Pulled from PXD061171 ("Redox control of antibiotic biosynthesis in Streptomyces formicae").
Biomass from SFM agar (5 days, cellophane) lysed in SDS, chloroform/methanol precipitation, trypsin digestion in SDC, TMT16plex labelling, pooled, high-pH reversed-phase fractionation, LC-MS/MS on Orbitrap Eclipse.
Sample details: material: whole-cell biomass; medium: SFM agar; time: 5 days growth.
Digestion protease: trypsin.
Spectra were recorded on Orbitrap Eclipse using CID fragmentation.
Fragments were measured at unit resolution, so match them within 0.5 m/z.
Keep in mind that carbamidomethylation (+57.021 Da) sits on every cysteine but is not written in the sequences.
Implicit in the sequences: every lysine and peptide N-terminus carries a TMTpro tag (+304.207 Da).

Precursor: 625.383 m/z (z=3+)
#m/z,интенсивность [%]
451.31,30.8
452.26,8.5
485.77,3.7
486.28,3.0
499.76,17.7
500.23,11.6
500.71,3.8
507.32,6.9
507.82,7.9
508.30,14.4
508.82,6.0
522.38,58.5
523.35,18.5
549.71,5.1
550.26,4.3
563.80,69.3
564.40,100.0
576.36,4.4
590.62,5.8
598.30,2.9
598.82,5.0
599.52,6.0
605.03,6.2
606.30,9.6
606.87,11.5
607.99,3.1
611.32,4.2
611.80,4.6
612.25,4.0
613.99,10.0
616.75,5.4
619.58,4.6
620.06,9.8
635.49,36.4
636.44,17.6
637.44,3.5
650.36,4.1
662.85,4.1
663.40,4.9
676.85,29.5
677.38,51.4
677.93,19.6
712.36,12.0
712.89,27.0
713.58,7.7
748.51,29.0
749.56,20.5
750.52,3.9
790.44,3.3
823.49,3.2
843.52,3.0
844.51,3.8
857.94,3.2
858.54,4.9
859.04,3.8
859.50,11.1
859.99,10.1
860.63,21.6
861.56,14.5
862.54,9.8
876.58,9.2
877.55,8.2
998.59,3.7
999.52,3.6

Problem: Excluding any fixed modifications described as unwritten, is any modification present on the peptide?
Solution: No.

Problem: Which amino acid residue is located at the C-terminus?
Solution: It is lysine (K).

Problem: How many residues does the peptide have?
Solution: 12 residues.

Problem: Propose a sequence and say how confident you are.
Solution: AAELTAHQLIAK [99%]

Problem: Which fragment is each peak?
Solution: 451.31: y1+; 452.26: y1+ iso1; 499.76: b7++; 507.32: y6++; 522.38: y2+; 523.35: y2+ iso1; 563.80: b8++; 576.36: b3+; 635.49: y3+; 636.44: y3+ iso1; 677.38: b10++; 712.89: b11++; 748.51: y4+; 790.44: b5+; 843.52: b6-H2O+; 876.58: y5+; 998.59: b7+

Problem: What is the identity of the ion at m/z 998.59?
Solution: The peak at m/z 998.59 is assigned to b7+, which represents the first 7 residues (AAELTAH), charge 1+.

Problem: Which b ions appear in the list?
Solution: b3, b5, b7, b8, b10 and b11.

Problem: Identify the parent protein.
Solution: Aldehyde dehydrogenase, PaaZ (KY5_4116c, A0A291QCD0), residues 2 to 13.